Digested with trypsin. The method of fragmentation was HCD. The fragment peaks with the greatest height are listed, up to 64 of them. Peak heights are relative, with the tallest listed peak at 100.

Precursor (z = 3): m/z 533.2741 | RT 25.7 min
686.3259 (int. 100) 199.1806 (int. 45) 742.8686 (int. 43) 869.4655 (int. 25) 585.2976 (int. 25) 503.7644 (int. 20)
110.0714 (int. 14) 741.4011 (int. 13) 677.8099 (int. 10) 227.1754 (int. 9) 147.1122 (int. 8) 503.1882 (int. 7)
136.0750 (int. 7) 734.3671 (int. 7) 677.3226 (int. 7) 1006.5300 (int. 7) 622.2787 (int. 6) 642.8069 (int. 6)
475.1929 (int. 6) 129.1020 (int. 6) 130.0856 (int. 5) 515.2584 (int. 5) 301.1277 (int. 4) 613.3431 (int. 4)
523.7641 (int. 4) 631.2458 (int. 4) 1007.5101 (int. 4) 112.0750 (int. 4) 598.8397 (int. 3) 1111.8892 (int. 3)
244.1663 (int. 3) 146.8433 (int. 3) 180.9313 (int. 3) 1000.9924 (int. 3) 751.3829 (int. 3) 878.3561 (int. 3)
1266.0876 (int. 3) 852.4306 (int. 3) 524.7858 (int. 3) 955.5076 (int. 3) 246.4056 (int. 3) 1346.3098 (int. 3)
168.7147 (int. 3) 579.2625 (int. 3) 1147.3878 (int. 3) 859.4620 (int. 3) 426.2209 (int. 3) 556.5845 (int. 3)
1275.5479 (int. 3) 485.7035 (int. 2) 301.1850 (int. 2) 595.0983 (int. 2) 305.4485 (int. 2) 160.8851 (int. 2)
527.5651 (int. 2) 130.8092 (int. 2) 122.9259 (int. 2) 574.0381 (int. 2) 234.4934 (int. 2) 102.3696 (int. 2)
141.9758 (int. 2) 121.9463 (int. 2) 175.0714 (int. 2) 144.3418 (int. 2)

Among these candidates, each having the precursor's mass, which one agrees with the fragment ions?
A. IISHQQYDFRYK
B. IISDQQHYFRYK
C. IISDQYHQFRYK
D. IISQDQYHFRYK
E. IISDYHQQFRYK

Selected: E, IISDYHQQFRYK. The number of matched b and y ions is 6 for A, 7 for B, 8 for C, 6 for D and 11 for E.

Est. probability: 0.99
Matched peaks: {"686.3259": "y10++", "199.1806": "a2", "742.8686": "y11++", "869.4655": "y6", "585.2976": "y8++", "503.7644": "y7++", "110.0714": "immonium H", "741.4011": "y5", "677.8099": "y10-NH3++", "227.1754": "b2", "147.1122": "y1", "503.1882": "int SDYH", "136.0750": "immonium Y", "734.3671": "y11-NH3++", "677.3226": "y10-H2O++", "1006.5300": "y7", "642.8069": "y9++", "129.1020": "y1-H2O", "130.0856": "y1-NH3", "301.1277": "int YH", "613.3431": "y4", "852.4306": "y6-NH3"}